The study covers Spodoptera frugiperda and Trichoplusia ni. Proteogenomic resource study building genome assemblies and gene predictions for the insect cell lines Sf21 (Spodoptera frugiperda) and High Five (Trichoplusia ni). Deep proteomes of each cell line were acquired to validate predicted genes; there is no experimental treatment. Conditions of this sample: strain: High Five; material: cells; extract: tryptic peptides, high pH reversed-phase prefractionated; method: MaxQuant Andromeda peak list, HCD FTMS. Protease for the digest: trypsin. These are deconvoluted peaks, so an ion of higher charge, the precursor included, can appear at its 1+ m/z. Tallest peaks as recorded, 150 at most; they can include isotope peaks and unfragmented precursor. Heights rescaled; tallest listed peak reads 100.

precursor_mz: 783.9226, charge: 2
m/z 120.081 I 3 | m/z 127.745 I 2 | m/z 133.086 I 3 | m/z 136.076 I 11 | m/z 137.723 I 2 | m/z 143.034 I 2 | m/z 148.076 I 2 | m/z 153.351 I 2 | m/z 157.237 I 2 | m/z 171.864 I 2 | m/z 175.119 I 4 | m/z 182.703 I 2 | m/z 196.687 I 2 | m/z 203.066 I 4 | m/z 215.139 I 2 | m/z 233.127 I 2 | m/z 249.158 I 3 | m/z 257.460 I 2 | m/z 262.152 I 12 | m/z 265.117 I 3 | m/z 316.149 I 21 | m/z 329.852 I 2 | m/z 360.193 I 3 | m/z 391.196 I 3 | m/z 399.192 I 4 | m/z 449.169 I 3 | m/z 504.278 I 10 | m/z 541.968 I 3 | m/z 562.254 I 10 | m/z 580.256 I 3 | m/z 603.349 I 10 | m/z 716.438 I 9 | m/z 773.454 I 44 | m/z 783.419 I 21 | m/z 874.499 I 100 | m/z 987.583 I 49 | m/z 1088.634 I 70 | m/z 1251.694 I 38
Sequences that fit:
1) SDIYTITGLVLESR - 0.99
PTMs: none | Formula: C69H115N17O24 | Precursor mass error: +0.4 ppm | Backbone bonds with an ion: 12 of 13 | Observed mass: 1565.831 Da | Residues the ladder does not order: S1-D2
Annotation:
m/z 175.12: y1
m/z 262.15: y2
m/z 391.20: y3
m/z 504.28: y4
m/z 603.35: y5
m/z 716.44: y6
m/z 773.45: y7
m/z 874.50: y8
m/z 987.58: y9
m/z 1088.63: y10
m/z 1251.69: y11
m/z 203.07: b2
m/z 316.15: b3
m/z 580.26: b5
m/z 562.25: b5-H2O
m/z 215.14: int TI
m/z 265.12: int YT
m/z 136.08: imm(Y)